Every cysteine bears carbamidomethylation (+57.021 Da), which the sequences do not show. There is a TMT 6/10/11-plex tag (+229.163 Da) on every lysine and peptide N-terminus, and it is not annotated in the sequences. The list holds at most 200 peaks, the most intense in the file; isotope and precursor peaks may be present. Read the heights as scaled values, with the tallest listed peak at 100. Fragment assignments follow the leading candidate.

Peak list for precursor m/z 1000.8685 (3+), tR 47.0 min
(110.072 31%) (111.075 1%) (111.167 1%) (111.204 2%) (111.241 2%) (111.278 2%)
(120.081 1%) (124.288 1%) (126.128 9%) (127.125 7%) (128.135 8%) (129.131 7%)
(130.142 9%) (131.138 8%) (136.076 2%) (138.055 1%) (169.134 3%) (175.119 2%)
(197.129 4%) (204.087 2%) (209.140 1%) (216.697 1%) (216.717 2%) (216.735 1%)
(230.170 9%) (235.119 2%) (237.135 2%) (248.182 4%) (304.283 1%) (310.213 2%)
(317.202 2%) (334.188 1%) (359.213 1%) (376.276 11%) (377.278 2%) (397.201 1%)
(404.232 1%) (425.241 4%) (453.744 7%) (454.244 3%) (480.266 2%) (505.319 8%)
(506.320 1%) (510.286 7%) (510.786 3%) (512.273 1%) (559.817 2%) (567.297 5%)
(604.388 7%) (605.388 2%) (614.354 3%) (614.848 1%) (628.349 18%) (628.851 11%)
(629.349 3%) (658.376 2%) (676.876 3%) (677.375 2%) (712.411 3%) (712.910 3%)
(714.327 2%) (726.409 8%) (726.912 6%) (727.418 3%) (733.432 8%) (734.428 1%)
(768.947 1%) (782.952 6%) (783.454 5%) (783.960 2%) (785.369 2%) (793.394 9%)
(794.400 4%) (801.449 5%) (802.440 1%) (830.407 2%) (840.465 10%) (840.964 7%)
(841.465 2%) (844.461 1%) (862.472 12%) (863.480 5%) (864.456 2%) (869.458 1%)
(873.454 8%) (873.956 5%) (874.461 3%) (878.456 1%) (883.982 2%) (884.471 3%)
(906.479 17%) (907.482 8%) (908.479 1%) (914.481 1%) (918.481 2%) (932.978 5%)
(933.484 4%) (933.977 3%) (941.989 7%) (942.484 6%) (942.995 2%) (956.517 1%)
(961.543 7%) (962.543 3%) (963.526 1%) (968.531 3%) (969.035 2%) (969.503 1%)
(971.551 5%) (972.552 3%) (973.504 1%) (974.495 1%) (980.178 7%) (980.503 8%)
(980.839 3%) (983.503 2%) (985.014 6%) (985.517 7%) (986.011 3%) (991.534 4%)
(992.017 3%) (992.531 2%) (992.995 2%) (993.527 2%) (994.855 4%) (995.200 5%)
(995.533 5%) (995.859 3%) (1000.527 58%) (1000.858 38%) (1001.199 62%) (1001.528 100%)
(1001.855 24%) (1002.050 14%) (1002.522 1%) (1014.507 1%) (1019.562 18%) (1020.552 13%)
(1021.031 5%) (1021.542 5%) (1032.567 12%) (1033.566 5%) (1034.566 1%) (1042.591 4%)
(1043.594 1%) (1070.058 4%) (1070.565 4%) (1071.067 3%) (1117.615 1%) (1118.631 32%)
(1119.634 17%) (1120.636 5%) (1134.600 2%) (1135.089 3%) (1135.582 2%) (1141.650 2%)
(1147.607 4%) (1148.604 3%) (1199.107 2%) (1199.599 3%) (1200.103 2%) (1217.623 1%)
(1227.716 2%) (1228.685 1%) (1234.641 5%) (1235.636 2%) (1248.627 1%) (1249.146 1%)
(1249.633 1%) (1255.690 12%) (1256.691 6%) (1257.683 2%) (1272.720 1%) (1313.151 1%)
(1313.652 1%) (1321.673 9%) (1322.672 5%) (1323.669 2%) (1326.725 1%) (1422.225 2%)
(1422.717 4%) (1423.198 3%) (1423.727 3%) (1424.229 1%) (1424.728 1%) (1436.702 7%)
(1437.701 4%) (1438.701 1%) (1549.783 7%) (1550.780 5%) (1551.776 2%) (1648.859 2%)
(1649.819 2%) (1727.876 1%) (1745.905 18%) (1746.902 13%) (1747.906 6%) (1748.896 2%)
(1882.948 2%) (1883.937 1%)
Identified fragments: y1+ (376.28) | y2+ (505.32) | y3+ (604.39) | y4+ (733.43) | y5+ (862.47) | y6+ (961.54) | y8+ (1147.61) | y9+ (1234.64) | y10+ (1321.67) | y11+ (1436.70) | y12+ (1549.78) | y13+ (1648.86) | y14+ (1745.91) | y14++ (873.45) | y15+ (1882.95) | y15++ (941.99) | b1+ (317.20) | b2+ (480.27) | b3+ (567.30) | b5+ (793.39) | b6+ (906.48) | b7+ (1019.56) | b8+ (1118.63) | b9+ (1255.69) | b9++ (628.35) | b10++ (676.88) | b11++ (726.41) | b12++ (782.95) | b13++ (840.47) | b14++ (883.98) | b16++ (985.01) | b18++ (1070.06) | b20++ (1199.11) | b22++ (1313.15) | y5-H2O+ (844.46) | y14-H2O++ (864.46) | y15-H2O++ (932.98) | prec-H2O+++ (994.86) | int. PV-CO (169.13) | int. PV (197.13) | int. VH-CO (209.14) | int. HP (235.12) | int. VH (237.14) | int. PVL (310.21) | int. VHP (334.19) | int. PVLD (425.24) | int. PVLDS (512.27) | imm H (110.07) | imm Y (136.08) | cleaved tag (230.17) | reporter (126.13) | reporter (127.13) | reporter (128.14) | reporter (129.13) | reporter (130.14) | reporter (131.14) | imm H isotope (111.08) | y1+ isotope (377.28) | y2+ isotope (506.32) | y3+ isotope (605.39) | b9++ isotope (628.85) | b9++ 2nd isotope (629.35) | b10++ isotope (677.38) | b11++ isotope (726.91) | b11++ 2nd isotope (727.42) | b12++ isotope (783.45) | b12++ 2nd isotope (783.96) | b5+ isotope (794.40) | b13++ isotope (840.96) | b13++ 2nd isotope (841.47) | y5+ isotope (863.48) | y14++ isotope (873.96) | y14++ 2nd isotope (874.46) | b6+ isotope (907.48) | b6+ 2nd isotope (908.48) | y15-H2O++ isotope (933.48) | y15-H2O++ 2nd isotope (933.98) | y15++ isotope (942.48) | y6+ isotope (962.54) | b16++ isotope (985.52) | b16++ 2nd isotope (986.01) | b18++ isotope (1070.57) | b18++ 2nd isotope (1071.07) | b8+ isotope (1119.63) | b8+ 2nd isotope (1120.64) | y8+ isotope (1148.60) | b20++ isotope (1199.60) | b20++ 2nd isotope (1200.10) | y9+ isotope (1235.64) | b9+ isotope (1256.69) | b22++ isotope (1313.65) | y10+ isotope (1322.67) | y10+ 2nd isotope (1323.67) | y11+ isotope (1437.70) | y11+ 2nd isotope (1438.70) | y12+ isotope (1550.78) | y12+ 2nd isotope (1551.78) | y14+ isotope (1746.90) | y14+ 2nd isotope (1747.91) | y14+ 3rd isotope (1748.90) | y15+ isotope (1883.94)
Top hit: SYSPELIVHPVLDSSDAVEEVEK
Posterior probability: 99%
Calculated monoisotopic mass: 2999.5745 Da
Backbone bonds with an ion: 21 of 22
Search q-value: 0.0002
Precursor neutral mass: 2999.584 Da
Order not shown by the fragments: P4-E5

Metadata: The sample analysed here came from Rattus norvegicus. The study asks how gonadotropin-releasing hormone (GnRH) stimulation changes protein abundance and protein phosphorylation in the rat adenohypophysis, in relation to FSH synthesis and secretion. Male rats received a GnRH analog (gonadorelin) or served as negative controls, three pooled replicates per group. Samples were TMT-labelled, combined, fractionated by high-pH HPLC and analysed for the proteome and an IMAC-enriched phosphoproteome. Experimental condition: material: adenohypophysis; multiplexed conditions: negative control and GnRH (gonadorelin) treated. Protein digestion was performed with trypsin. Instrument: Q Exactive HF (fragmentation by HCD).